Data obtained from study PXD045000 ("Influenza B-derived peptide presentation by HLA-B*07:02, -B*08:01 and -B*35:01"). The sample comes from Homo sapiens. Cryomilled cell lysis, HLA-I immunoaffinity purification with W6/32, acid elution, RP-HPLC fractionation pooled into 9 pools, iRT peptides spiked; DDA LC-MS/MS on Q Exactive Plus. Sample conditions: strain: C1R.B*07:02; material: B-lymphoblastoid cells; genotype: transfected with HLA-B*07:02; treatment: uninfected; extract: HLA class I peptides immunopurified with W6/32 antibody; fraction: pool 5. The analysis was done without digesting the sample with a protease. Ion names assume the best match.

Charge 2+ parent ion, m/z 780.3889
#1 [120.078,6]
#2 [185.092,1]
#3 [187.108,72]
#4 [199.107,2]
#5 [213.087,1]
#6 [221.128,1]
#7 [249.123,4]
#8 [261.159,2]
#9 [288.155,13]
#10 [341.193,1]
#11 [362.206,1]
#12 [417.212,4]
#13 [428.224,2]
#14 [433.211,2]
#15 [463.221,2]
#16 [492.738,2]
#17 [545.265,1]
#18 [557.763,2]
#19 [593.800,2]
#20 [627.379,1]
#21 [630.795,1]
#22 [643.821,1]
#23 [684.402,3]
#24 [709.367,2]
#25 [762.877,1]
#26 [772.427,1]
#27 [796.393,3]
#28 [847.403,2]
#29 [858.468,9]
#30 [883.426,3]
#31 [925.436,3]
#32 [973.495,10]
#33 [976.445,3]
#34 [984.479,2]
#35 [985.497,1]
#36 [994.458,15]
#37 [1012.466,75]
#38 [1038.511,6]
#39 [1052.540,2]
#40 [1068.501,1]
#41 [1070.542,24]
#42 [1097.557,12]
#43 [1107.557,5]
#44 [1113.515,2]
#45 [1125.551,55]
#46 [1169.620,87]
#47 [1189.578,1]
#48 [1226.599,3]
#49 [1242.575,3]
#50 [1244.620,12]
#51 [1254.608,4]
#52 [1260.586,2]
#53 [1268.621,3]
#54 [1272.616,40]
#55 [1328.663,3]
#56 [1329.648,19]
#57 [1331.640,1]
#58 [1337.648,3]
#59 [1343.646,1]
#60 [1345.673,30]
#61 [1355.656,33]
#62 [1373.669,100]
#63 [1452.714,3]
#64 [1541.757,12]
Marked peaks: 187.108 y2 | 288.155 y3 | 185.092 b2 | 341.193 b3 | 428.224 b4 | 709.367 b7 | 796.393 b8 | 883.426 b9 | 1012.466 b10 | 1125.551 b11 | 1272.616 b12 | 1373.669 b13 | 417.212 y4-18 | 433.211 b9-18^2+ | 994.458 b10-18 | 1254.608 b12-18 | 1355.656 b13-18 | 1452.714 b14-18 | 984.479 a10 | 1097.557 a11 | 1244.620 a12 | 1345.673 a13 | 199.107 TP internal | 221.128 FT-28 internal | 249.123 FT internal | 261.159 IF internal | 362.206 IFT internal
Candidate sequences: {"SPRSPPSSSEIFTPA": "99%"}
Chemical formula: C68H106N18O24
Bond coverage: 10 of 14
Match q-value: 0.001
From protein: Mapk-regulated corepressor-interacting protein 1 (MCRIP1, C9JLW8)
Residues: 18-32
Neutral mass: 1558.763 Da
Residues whose order the peaks leave open: S1-P2, P5-S7, P14-A15